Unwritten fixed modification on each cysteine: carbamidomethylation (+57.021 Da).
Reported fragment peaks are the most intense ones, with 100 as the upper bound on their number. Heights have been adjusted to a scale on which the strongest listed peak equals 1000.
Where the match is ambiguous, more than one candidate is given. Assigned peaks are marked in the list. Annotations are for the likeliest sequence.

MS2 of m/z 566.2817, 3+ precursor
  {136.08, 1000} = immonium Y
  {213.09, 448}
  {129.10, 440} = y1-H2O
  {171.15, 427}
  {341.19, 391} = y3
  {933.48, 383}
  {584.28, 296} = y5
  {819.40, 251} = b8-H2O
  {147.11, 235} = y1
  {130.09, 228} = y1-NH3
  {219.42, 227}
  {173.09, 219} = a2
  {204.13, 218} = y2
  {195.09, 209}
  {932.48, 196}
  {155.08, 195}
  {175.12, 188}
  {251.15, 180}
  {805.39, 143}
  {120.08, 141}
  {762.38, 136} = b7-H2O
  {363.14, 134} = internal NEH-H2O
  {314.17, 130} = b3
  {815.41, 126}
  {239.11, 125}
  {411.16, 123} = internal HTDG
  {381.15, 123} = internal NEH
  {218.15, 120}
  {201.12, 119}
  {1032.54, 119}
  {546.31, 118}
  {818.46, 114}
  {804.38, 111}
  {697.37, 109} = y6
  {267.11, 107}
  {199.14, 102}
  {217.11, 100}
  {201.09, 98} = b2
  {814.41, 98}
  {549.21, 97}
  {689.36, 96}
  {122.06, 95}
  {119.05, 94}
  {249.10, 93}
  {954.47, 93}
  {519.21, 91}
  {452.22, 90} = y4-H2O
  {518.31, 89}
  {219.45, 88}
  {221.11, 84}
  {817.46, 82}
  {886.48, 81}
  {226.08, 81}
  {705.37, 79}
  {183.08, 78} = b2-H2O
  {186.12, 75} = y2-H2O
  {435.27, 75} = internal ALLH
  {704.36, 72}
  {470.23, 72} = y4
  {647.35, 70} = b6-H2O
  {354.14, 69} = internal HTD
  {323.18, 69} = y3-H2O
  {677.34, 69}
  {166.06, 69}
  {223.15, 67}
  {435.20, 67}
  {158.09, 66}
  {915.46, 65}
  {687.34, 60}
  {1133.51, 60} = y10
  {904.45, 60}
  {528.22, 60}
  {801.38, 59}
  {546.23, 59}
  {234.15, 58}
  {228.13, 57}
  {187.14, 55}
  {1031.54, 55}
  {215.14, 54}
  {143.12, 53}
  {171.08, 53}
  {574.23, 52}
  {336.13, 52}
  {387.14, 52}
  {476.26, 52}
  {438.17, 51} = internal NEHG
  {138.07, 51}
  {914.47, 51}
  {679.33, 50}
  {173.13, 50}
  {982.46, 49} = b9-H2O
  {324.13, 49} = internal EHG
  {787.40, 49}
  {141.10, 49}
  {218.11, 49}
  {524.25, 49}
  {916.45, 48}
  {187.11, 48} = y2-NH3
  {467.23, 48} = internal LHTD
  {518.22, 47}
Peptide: EALLHTDGYINEHGK, 0.99
Mods: none | Chemical formula: C74H113N21O25 | Theoretical neutral mass: 1695.8216 Da | Error: +1.0 ppm | Intensity explained: 41% | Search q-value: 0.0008 | From protein: 5'-3' exoribonuclease 1 (XRN1, P22147) | Position in protein: 315-329 | Organism: Saccharomyces cerevisiae

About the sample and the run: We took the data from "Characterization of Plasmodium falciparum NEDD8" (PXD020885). The sample under study is from Saccharomyces cerevisiae. Digestion was done with trypsin. Instrument = Q Exactive HF; fragmentation = HCD.